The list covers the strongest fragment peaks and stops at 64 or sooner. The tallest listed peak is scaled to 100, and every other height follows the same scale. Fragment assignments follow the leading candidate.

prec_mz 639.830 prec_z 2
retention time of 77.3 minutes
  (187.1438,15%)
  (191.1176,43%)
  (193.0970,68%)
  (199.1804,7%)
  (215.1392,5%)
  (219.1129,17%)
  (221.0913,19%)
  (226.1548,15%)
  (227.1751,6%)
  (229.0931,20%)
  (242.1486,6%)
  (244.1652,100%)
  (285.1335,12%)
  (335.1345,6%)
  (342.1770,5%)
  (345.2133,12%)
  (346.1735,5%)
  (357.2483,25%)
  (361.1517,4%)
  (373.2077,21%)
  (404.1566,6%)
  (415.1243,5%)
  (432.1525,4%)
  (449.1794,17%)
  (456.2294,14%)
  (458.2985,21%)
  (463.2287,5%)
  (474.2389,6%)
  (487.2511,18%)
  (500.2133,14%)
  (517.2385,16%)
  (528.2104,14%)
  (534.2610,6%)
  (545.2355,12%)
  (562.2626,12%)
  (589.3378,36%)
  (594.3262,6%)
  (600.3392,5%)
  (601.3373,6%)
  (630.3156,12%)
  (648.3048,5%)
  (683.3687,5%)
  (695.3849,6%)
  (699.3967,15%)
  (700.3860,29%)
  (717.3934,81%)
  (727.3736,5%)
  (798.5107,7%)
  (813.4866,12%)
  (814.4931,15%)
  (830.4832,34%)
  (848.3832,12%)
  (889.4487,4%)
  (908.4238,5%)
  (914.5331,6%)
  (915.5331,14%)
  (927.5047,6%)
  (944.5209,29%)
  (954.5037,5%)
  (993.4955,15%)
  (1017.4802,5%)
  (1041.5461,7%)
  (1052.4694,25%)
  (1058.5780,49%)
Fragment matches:
| m/z | ion |
|---|---|
| 244.1652 | y2 +PK |
| 357.2483 | y3 +L |
| 458.2985 | y4 +T |
| 589.3378 | y5 +M |
| 717.3934 | y6 +Q |
| 830.4832 | y7 +I |
| 944.5209 | y8 +N |
| 1058.5780 | y9 +N |
| 221.0913 | b2 +GY |
| 335.1345 | b3 +N |
| 449.1794 | b4 +N |
| 562.2626 | b5 +I |
| 226.1548 | y2-H2O |
| 699.3967 | y6-H2O |
| 927.5047 | y8-NH3 |
| 1041.5461 | y9-NH3 |
| 432.1525 | b4-NH3 |
| 545.2355 | b5-NH3 |
| 1017.4802 | b9-H2O |
| 193.0970 | a2 |
| 187.1438 | TL-CO internal |
| 215.1392 | TL internal |
| 229.0931 | NN internal |
| 242.1486 | IQ internal |
| 342.1770 | NNI internal |
| 361.1517 | QMT internal |
| 474.2389 | IQMT internal |
Putative peptide: GYNNIQMTLPK, secure
Molecular formula: C56H91N15O17S
Calculated mass: 1277.6438 Da
Intensity explained: 60%
Backbone bonds with an ion: 8 of 10
From protein: Phenylalanine--tRNA ligase beta subunit (FARSB, Q9NSD9)
Protein's organism: Homo sapiens
Neutral mass: 1277.645 Da
Order not fixed by the main ion series: G1-Y2, P10-K11

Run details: Sample organism: Homo sapiens. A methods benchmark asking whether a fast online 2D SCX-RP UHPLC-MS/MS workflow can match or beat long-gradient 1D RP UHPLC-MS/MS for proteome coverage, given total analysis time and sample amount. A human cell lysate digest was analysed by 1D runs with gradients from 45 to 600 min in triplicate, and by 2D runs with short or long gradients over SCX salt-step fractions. Experimental condition: material: cell lysate tryptic digest; method: 1D RP UHPLC-MS/MS, 180 min gradient. Spectra were acquired by HCD fragmentation.